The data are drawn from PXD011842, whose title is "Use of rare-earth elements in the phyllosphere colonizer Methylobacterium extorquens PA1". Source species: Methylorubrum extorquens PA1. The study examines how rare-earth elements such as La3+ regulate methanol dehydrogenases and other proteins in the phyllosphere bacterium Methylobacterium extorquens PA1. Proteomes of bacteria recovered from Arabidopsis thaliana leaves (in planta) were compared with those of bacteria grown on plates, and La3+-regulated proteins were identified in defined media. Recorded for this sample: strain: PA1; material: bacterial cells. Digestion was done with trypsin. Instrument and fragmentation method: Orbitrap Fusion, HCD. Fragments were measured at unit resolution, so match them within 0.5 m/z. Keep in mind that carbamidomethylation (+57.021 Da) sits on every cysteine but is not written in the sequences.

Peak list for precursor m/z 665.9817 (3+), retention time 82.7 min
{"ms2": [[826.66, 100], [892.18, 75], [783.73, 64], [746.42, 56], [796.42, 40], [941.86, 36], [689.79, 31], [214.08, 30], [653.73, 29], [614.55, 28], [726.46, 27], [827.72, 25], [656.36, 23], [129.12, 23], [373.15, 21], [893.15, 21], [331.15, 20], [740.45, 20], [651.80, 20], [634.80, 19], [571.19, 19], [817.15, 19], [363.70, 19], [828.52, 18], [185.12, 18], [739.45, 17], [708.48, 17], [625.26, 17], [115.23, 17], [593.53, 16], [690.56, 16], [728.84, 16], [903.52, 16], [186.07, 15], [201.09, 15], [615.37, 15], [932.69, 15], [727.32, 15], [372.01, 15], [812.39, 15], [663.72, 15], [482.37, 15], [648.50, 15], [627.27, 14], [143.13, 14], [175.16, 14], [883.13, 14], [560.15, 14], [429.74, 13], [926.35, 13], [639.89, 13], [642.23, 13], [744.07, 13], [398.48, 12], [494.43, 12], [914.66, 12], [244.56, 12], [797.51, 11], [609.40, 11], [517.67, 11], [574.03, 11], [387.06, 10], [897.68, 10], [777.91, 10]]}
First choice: [+43.0058]-AVMCLREPSLGPCFGMK
Conf.: strong, 85%
Modified residues: carbamylation on the N-terminus
Elemental formula: C84H138N24O24S4
Monoisotopic mass: 1994.9199 Da
Precursor error: +1.7 ppm
Share of listed intensity explained: 37%
Cleavages seen: 10 of 16
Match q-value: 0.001
From protein: Formate--tetrahydrofolate ligase (fhs, A9VZT0)
Protein positions: 89-105
Taxon: Methylorubrum extorquens
Matched peaks:
| m/z | ion |
|---|---|
| 115.23 | b1 |
| 129.12 | y1-H2O |
| 214.08 | b2 |
| 482.37 | y4 |
| 625.26 | y5-NH3 |
| 642.23 | y5 |
| 689.79 | y12++ |
| 739.45 | y6 |
| 746.42 | y13++ |
| 796.42 | y7 |
| 797.51 | y7 isotope |
| 826.66 | y14++ |
| 892.18 | y15++ |
| 903.52 | b7 |
| 941.86 | y16++ |